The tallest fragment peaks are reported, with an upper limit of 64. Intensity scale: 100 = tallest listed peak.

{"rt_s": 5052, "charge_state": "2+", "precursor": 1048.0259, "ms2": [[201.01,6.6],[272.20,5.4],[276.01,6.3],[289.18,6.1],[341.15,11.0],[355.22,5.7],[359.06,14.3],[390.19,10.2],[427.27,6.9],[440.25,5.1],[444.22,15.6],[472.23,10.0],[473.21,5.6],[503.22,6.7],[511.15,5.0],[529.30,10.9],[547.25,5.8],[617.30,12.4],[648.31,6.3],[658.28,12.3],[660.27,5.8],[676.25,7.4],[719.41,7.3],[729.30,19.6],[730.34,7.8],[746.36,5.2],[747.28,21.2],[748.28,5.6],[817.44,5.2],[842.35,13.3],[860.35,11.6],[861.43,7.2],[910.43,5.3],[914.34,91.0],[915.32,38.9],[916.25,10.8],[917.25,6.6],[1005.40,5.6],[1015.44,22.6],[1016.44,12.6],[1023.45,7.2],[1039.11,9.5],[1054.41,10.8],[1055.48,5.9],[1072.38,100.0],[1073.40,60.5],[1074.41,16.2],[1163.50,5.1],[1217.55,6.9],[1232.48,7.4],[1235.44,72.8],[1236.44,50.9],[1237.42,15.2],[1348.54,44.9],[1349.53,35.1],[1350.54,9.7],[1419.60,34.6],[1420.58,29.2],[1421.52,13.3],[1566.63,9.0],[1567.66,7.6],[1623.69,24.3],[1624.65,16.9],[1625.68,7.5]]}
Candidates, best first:
#1 AETGIGFALYGTPAENLTNR, probability 99%
Molecular formula: C92H143N25O31; Error: -0.4 ppm; Bond coverage: 16 of 19; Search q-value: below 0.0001; Taxon: Filifactor alocis; Measured neutral mass: 2094.037 Da; Stretches of unproven order: A1-E2, T3-G4, N19-R20
Peak identities: 201.01 -> b2, 289.18 -> y2, 341.15 -> b4-H2O, 359.06 -> b4, 390.19 -> y3, 444.22 -> a5, 472.23 -> b5, 503.22 -> y4, 511.15 -> b6-H2O, 529.30 -> b6, 617.30 -> y5, 648.31 -> a7, 658.28 -> b7-H2O, 676.25 -> b7, 729.30 -> b8-H2O or y6-NH3, 746.36 -> y6, 747.28 -> b8, 748.28 -> b8 isotope, 817.44 -> y7, 842.35 -> b9-H2O, 860.35 -> b9, 861.43 -> b9 isotope, 914.34 -> y8, 915.32 -> y8 isotope, 1005.40 -> b10-H2O, 1015.44 -> y9, 1016.44 -> y9 isotope, 1023.45 -> b10, 1039.11 -> prec-H2O^2+, 1054.41 -> y10-H2O, 1072.38 -> y10, 1073.40 -> y10 isotope, 1163.50 -> b12-H2O, 1217.55 -> y11-H2O, 1235.44 -> y11, 1236.44 -> y11 isotope, 1348.54 -> y12, 1419.60 -> y13, 1420.58 -> y13 isotope, 1566.63 -> y14, 1567.66 -> y14 isotope, 1623.69 -> y15, 1624.65 -> y15 isotope

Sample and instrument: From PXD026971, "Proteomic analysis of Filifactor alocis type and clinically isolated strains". The sample analysed here came from Filifactor alocis. Conditions of this sample: material: cells; medium: fastidious anaerobe agar; time: 3 days; extract: tryptic digest (PreOmics iST). The digesting enzyme was trypsin. MS instrument: Orbitrap Fusion | fragmentation: HCD. Fragment m/z values are accurate only to about 0.5.